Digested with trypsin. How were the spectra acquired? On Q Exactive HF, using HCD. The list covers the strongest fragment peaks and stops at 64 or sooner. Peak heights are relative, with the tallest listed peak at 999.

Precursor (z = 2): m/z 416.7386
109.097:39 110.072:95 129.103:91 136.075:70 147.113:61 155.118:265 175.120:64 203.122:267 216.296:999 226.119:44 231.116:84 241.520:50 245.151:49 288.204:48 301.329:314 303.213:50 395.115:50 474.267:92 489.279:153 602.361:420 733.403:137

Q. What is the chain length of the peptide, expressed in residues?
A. It has 7 residues.

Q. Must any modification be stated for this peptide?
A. No.

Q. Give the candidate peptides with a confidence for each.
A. {"VMLADRK": 0.99}

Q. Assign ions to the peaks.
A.
y1-18 129.103
y1 147.113
a2 203.122
b2 231.116
y2 303.213
y4 489.279
y5 602.361
y6 733.403